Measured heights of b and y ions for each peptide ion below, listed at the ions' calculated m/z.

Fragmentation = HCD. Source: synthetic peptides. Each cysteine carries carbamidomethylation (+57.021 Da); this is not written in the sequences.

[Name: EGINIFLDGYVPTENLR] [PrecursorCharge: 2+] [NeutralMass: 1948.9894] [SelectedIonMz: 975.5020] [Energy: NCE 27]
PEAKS
175.119, 3 (y1)
187.071, 3 (b2)
288.203, 2 (y2)
300.155, 4 (b3)
402.246, 6 (y3)
414.198, 22 (b4)
527.282, 18 (b5)
531.289, 2 (y4)
632.336, 2 (y5)
674.351, 13 (b6)
712.364, 3 (y12²⁺)
729.389, 100 (y6)
787.435, 6 (b7)
828.457, 27 (y7)
902.462, 4 (b8)
959.483, 2 (b9)
991.521, 9 (y8)
1048.542, 38 (y9)
1122.547, 5 (b10)
1163.569, 43 (y10)
1221.615, 5 (b11)
1276.653, 33 (y11)
1423.722, 46 (y12)
1536.806, 6 (y13)
1650.849, 2 (y14)

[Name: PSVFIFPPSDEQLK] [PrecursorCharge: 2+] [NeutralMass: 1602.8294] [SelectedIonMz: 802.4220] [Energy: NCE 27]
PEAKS
185.092, 7 (b2)
284.160, 21 (b3)
431.229, 33 (b4)
517.298, 7 (y4)
544.313, 25 (b5)
691.381, 22 (b6)
816.410, 9 (y7)
913.463, 100 (y8)
1060.531, 58 (y9)
1173.615, 10 (y10)
1320.683, 10 (y11)

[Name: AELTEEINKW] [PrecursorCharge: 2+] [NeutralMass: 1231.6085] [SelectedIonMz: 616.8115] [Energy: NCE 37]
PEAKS
201.087, 100 (b2)
205.097, 8 (y1)
314.171, 10 (b3)
333.192, 30 (y2)
415.219, 6 (b4)
447.235, 26 (y3)
544.261, 2 (b5)
560.319, 10 (y4)
673.304, 3 (b6)
689.362, 11 (y5)
818.404, 11 (y6)
919.452, 18 (y7)
1032.536, 7 (y8)

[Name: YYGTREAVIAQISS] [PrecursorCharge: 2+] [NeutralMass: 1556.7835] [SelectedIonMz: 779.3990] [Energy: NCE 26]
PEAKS
106.050, 2 (y1)
193.082, 28 (y2)
306.166, 28 (y3)
327.134, 11 (b2)
434.225, 13 (y4)
470.730, 15 (b8²⁺)
505.262, 13 (y5)
527.272, 43 (b9²⁺)
562.790, 58 (b10²⁺)
618.346, 12 (y6)
626.820, 95 (b11²⁺)
641.304, 5 (b5)
683.362, 34 (b12²⁺)
726.878, 24 (b13²⁺)
841.384, 14 (b7)
940.452, 64 (b8)
1053.536, 88 (b9)
1124.573, 65 (b10)
1231.664, 7 (y12)
1252.632, 100 (b11)
1365.716, 13 (b12)

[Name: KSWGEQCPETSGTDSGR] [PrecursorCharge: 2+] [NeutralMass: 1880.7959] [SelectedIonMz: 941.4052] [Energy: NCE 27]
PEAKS
319.172, 50 (y3)
716.336, 17 (b6)
833.842, 33 (y15²⁺)
876.367, 17 (b7)
877.358, 33 (y16²⁺)
1006.444, 100 (y10)
1166.474, 33 (y11)